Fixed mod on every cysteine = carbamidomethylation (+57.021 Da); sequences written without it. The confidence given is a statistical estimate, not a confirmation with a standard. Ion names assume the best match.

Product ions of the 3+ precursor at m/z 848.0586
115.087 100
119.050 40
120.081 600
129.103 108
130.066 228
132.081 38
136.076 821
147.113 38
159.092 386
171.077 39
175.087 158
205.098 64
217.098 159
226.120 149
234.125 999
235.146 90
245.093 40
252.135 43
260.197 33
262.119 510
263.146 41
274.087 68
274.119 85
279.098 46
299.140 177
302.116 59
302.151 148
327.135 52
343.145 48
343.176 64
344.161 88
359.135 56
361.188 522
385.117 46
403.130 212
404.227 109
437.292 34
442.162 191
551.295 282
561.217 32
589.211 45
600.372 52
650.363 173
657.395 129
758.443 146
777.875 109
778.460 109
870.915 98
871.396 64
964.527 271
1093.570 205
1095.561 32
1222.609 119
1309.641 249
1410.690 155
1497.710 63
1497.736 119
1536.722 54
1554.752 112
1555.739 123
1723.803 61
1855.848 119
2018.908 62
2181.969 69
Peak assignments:
234.125 → a2
136.076 → immonium Y
120.081 → immonium F
361.188 → b3
262.119 → b2
159.092 → immonium W
551.295 → y4
964.527 → y8
1309.641 → y11
1093.570 → y9
442.162 → internal YYD
299.140 → internal YY-28
650.363 → y5
1410.690 → y12
1855.848 → y16
1222.609 → y10
1554.752 → y14
777.875 → y14^2
778.460 → y6
404.227 → y3
870.915 → y15^2
344.161 → b3-17
274.119 → internal DW-28
2181.969 → y18
343.176 → b3-18
1497.710 → y13
2018.908 → y17
1723.803 → y15-17
302.116 → internal DW
359.135 → internal DWG
1536.722 → y14-18
327.135 → internal YY
279.098 → internal YD
245.093 → b2-17
Call: NFVYYDWGSTSEEGEKVFTRQ, 0.99
Chemical formula: C115H160N28O38
Mass error: +3.6 ppm
Matched intensity: 73%
Bonds covered: 16 of 20
Protein match: Lipoprotein (TPHV1_20209, A0A0B7GVU3)
Residues: 228-248
Precursor neutral mass: 2541.154 Da
Residues whose order the peaks leave open: N1-F2, G14-E15, T19-Q21

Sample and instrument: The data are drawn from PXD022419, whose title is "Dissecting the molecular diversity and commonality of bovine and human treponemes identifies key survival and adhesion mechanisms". Sample details: material: cell pellet. Proteolytic enzyme: trypsin. The measurements were made on Q Exactive.